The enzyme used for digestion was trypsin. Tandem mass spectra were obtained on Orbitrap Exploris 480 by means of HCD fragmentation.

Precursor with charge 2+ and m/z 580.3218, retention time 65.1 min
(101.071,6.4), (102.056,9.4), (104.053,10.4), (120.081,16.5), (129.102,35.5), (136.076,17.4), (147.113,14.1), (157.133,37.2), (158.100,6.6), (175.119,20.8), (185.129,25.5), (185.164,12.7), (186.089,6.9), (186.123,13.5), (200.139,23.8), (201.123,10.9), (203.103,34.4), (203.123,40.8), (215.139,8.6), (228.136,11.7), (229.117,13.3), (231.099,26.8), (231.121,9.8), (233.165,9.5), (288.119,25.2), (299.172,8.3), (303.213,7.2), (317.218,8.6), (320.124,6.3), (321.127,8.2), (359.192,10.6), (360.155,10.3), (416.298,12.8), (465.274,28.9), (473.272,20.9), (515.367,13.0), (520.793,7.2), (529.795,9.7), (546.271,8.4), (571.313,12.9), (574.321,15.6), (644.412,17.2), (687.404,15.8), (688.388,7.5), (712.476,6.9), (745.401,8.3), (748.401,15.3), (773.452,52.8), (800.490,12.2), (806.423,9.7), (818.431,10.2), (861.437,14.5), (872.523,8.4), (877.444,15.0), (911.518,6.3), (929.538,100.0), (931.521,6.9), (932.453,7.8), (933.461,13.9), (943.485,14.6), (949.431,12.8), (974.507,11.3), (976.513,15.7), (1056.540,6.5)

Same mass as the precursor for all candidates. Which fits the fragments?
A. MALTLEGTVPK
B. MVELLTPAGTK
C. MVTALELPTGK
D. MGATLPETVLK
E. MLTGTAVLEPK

MVELLTPAGTK, labeled B.

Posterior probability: 0.99
Explained peaks:
imm(E): 102.056
imm(M): 104.053
y1-H2O: 129.102
y1: 147.113
a2: 203.123
y5-H2O^2: 228.136
y4-NH3: 359.192
b3: 360.155
y9^2: 465.274
y5: 473.272
precursor-H2O^2: 571.313
y6: 574.321
y7: 687.404
y8: 800.490
y9-H2O: 911.518
y9: 929.538